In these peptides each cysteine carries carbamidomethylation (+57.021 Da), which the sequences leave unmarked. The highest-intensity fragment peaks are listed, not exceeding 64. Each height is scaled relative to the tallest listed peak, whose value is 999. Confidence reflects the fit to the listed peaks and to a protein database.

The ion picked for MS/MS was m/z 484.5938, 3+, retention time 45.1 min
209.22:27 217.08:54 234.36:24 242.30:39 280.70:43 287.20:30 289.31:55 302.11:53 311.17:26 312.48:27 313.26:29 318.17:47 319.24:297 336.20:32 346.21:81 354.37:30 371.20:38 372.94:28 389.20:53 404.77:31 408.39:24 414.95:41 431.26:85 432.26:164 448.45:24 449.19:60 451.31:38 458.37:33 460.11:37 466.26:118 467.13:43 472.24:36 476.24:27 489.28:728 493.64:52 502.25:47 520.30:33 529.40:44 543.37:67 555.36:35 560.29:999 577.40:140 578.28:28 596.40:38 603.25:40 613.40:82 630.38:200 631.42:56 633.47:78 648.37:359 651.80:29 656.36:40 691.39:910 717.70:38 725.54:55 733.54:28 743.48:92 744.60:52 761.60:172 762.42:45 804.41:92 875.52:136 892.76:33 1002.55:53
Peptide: TSFLQALMAGLGSR
Probability: 0.99
Next best: -
Modifications: none; Formula: C63H106N18O19S; Precursor mass error: -0.5 ppm; Explained intensity: 74%; Backbone bonds with an ion: 9 of 13; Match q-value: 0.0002; Precursor neutral mass: 1450.760 Da; Order not fixed by the main ion series: T1-F3, G12-R14
Peak identities: 318.17 is b3-H2O, 319.24 is y3, 336.20 is b3, 346.21 is y7++, 431.26 is b4-H2O, 432.26 is y4, 449.19 is b4, 472.24 is y5-NH3, 489.28 is y5, 543.37 is y6-NH3, 560.29 is y6, 577.40 is b5, 578.28 is b5 isotope, 630.38 is b6-H2O or b13-H2O++, 648.37 is b6, 691.39 is y7, 743.48 is b7-H2O, 744.60 is b7-H2O isotope, 761.60 is b7, 762.42 is b7 isotope, 804.41 is y8, 875.52 is y9, 1002.55 is b10-H2O

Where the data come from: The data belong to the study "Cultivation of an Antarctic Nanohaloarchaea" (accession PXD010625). Experimental condition: run type: fraction series; organism: Candidatus Nanohaloarchaeum antarcticus with Halorubrum lacusprofundi (enrichment co-culture); material: cells (whole cell protein extract); extract: SDS-PAGE gel slice, in-gel trypsin digest; fraction: gel slice 95-175 kDa. The peptides come from proteins digested with trypsin. These spectra were measured on Orbitrap Fusion Lumos. Fragment m/z values are accurate only to about 0.5.